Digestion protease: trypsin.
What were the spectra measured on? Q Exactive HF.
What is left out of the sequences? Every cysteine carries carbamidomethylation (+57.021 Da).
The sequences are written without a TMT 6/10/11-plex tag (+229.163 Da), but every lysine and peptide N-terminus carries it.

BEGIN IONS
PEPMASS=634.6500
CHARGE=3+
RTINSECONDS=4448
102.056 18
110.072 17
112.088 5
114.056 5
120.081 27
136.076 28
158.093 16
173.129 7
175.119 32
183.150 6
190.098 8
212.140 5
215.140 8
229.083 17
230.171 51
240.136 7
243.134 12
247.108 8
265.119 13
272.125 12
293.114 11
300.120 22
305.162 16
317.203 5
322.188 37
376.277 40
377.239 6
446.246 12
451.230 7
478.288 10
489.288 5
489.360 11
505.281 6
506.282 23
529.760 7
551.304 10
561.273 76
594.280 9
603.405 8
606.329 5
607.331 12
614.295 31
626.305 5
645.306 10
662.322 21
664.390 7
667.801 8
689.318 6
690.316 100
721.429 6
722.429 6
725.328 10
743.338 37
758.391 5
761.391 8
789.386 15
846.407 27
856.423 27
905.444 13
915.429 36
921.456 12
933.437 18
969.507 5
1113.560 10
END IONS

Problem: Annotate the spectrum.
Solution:
- b4, 690.32
- b3, 561.27
- whole tag, 230.17
- y2, 322.19
- y5, 743.34
- b7-H2O, 915.43
- y1, 175.12
- y4, 614.30
- imm Y, 136.08
- b6, 846.41
- y6, 856.42
- imm F, 120.08
- a4, 662.32
- imm E, 102.06
- b7, 933.44
- y1-NH3, 158.09
- y2-NH3, 305.16
- b5, 789.39
- a7, 905.44
- internal-EY-CO, 265.12
- internal-IE, 243.13
- b2, 446.25
- internal-EY, 293.11
- y9, 1113.56
- y5-H2O, 725.33
- a5, 761.39
- internal-IE-CO, 215.14
- y3, 451.23
- imm R-NH3, 112.09
- y7, 969.51
- b1, 317.20

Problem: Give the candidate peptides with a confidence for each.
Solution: SEDEVGSLIEYEFR
Confidence in the match: very high, 99%
Not ruled out: -

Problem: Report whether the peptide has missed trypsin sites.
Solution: Missed cleavages: none.